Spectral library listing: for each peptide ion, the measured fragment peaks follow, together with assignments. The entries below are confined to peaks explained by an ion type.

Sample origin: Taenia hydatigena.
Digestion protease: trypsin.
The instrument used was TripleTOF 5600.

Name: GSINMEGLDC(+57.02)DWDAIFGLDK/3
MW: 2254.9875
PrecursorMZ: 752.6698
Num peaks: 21
129.10 20 y1-H2O
159.09 30 imm. W
205.10 26 internal-FG
228.14 12 internal-IN
246.09 12 internal-NM
258.15 16 b3
262.14 60 y2
276.06 26 internal-DC(+57.02)
318.18 16 internal-IFG
375.23 22 y3
415.19 12 internal-EGLD
432.24 37 y4
579.31 100 y5
672.26 14 b7-NH3
692.39 62 y6
763.44 69 y7
784.37 22 y13 2+
878.47 55 y8
1064.53 28 y9
1179.56 20 y10
1454.60 12 y12
Confidence: firm

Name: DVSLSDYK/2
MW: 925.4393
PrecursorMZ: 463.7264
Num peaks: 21
129.10 2 y1-H2O
136.08 1 imm. Y
147.11 1 y1
173.13 2 internal-SL-CO
187.11 32 a2
201.12 2 internal-SL
215.10 11 b2
284.13 3 b3-H2O
302.14 3 b3
310.18 14 y2
356.68 1 y6 2+
397.20 1 b4-H2O
403.18 2 internal-SLSD
425.20 4 y3
454.72 2 p-H2O 2+
494.22 2 y4-H2O
512.24 8 y4
599.27 1 b6-H2O
625.32 9 y5
694.35 3 y6-H2O
712.35 100 y6
Confidence: firm

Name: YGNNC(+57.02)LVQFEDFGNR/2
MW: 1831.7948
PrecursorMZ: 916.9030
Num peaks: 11
136.08 19 imm. Y
432.15 16 b4-NH3
493.25 92 y4
608.27 32 y5
737.32 21 y6
884.38 55 y7
995.43 26 y8-NH3
1012.44 100 y8
1111.51 82 y9
1224.59 49 y10
1384.64 17 y11
Confidence: firm

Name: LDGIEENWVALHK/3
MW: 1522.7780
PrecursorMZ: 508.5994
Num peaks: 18
110.07 16 imm. H
129.10 19 y1-H2O
171.11 16 internal-GI
201.12 28 a2
229.12 47 b2
266.16 18 y2-H2O
284.17 25 y2
286.14 22 b3
468.29 56 y4
567.36 52 y5
753.45 25 y6
867.48 30 y7
996.53 24 y8
1108.55 27 y9-NH3
1125.56 44 y9
1295.67 100 y11
1393.67 21 y12-NH3
1410.69 79 y12
Confidence: firm

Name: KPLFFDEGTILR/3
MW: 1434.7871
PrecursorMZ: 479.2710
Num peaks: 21
120.08 36 imm. F
175.12 23 y1
226.16 16 b2
288.21 55 y2
339.24 16 b3
401.29 40 y3
467.74 15 b8 2+
473.26 23 p-H2O 3+
486.31 80 b4
502.34 33 y4
541.35 40 y5-H2O
559.36 100 y5
633.39 23 b5
670.40 25 y6-H2O
688.40 47 y6
731.38 16 b6-NH3
748.40 84 b6
785.41 34 y7-H2O
803.43 19 y7
877.45 44 b7
934.48 18 b8
Confidence: good